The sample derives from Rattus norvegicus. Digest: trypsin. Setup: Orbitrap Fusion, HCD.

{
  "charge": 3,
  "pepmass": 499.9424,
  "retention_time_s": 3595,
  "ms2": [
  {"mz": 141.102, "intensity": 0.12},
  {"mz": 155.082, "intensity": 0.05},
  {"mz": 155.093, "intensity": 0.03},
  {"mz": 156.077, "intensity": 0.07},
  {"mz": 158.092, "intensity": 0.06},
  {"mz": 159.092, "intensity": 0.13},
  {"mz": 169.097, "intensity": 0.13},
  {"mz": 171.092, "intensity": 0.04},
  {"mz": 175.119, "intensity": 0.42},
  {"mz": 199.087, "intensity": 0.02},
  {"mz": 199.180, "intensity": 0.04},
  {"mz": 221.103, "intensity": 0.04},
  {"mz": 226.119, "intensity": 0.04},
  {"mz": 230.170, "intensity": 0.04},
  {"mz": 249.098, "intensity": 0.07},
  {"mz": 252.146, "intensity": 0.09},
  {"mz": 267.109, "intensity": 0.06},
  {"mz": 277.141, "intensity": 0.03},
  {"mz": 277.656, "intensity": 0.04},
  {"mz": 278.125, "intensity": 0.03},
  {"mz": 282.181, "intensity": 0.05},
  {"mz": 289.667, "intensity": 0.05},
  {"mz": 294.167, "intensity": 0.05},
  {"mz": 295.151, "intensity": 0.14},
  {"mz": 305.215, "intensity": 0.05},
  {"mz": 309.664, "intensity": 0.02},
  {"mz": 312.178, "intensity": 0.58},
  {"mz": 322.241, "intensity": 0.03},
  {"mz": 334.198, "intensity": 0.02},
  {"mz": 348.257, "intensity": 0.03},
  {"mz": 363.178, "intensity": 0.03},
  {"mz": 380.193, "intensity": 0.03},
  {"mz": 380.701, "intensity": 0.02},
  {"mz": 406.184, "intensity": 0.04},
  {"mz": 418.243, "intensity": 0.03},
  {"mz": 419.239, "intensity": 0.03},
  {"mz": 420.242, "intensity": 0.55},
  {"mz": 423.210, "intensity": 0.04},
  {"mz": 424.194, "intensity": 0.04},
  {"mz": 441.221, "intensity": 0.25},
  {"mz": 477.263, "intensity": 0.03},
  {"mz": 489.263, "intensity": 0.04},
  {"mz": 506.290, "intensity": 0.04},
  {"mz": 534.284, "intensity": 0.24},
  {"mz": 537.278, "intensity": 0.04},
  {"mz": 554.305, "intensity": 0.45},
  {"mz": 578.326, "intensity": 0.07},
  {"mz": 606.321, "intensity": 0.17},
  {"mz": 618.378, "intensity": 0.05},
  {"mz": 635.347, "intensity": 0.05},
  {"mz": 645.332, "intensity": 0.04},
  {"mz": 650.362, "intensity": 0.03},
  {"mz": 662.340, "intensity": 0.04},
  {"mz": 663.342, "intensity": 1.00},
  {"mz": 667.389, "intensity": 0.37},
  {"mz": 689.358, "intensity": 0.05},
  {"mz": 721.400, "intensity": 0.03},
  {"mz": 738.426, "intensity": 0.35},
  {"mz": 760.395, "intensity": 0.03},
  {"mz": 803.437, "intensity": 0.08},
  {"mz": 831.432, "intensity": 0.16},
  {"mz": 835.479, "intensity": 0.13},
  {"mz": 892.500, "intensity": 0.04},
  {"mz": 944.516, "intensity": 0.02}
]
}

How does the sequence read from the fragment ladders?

The 3+ precursor ion, m/z 499.9424, has neutral mass 1496.805 Da.

y series, C-terminal end first, starting from the mass of water plus a proton (19.018):
y1 175.119: +156.101 = R
y2 312.178: +137.059 = H
y3 441.221: +129.043 = E
y4 554.305: +113.084 = L/I
y5 667.389: +113.084 = L/I
y6 738.426: +71.037 = A
y7 835.479: +97.053 = P
y8 892.500: +57.021 = G
Last y ion to MH+: 605.31 = a gap that could be D + W, after taking off the terminal +304.21

b series, read from the N-terminus, beginning at a proton (1.007):
b1 420.242: +419.235 = D with the terminal +304.21
b2 606.321: +186.079 = W
b3 663.342: +57.021 = G
b4 760.395: +97.053 = P
b5 831.432: +71.037 = A
b6 944.516: +113.084 = L/I

(tmtpro)-DWGPALLEHR is the matched peptide, and its calculated mass is 1496.806 Da. Telling L from I takes more than these masses.

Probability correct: 0.99
Assignments: int(PA-CO) 141.102, int(GP) 155.082, y1-NH3 158.092, W immonium 159.092, int(PA) 169.097, y1 175.119, int(GPA) 226.119, int(EH-H2O) 249.098, int(EH) 267.109, y4²⁺ 277.656, int(PAL) 282.181, y2-H2O 294.167, y2-NH3 295.151, whole tag 305.215, y2 312.178, y5²⁺ 334.198, int(LEH) 380.193, y7²⁺ 418.243, b1 420.242, y3-H2O 423.210, y3-NH3 424.194, y3 441.221, y4-NH3 537.278, y4 554.305, a2 578.326, b2 606.321, a3 635.347, b3-H2O 645.332, y5-NH3 650.362, b3 663.342, y5 667.389, y6-NH3 721.400, y6 738.426, b4 760.395, a5 803.437, b5 831.432, y7 835.479, y8 892.500, b6 944.516